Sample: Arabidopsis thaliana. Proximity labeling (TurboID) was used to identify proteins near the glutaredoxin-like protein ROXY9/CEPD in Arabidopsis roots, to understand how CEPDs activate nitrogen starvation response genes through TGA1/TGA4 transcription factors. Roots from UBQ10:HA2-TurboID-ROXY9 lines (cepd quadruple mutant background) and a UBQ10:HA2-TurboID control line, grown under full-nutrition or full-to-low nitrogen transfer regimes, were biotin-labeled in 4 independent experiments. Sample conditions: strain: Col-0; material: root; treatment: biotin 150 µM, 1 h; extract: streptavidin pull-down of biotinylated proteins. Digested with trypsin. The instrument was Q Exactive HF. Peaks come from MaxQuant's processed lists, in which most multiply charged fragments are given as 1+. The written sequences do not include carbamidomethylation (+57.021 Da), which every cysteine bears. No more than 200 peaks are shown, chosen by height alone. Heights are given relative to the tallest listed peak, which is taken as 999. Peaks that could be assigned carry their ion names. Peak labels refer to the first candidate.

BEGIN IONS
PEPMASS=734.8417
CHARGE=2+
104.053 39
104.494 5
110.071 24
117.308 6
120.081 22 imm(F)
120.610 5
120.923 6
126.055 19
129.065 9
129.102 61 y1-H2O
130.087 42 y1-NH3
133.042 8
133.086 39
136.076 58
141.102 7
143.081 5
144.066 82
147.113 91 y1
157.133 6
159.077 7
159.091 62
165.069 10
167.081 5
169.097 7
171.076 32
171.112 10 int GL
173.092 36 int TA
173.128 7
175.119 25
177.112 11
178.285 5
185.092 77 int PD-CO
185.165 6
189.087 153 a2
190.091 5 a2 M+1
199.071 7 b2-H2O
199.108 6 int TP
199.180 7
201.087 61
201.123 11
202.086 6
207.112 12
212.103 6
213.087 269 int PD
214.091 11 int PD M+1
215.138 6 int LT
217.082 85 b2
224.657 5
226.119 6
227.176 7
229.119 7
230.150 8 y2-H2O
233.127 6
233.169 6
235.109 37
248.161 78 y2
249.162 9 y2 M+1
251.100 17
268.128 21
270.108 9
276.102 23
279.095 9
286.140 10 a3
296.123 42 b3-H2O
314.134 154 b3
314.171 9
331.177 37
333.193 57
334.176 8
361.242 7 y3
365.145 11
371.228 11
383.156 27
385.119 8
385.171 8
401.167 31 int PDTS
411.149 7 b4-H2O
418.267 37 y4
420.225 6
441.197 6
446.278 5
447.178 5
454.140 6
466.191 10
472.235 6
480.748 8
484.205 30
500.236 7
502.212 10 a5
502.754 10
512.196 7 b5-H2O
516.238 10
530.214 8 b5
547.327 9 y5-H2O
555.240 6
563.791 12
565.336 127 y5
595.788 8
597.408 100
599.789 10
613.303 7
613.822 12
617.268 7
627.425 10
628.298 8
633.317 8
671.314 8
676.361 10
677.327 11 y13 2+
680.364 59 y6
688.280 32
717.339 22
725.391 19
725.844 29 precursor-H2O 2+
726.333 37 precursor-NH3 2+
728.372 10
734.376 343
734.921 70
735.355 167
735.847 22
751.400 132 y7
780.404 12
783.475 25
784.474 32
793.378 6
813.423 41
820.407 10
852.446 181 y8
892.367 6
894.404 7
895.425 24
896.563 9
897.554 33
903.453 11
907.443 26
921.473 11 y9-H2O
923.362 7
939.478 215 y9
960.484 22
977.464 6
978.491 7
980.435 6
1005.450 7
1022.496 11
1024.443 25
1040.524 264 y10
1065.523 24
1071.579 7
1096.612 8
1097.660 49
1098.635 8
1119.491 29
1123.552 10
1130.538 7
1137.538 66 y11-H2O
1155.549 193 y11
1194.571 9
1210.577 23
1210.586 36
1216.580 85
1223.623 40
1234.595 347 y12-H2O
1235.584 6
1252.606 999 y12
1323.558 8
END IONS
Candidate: DTPDTSTADFGLTK (near certain)
Modifications: none; Bond coverage: 13 of 13; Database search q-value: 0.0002; Observed mass: 1467.669 Da; Residues the ladder does not order: none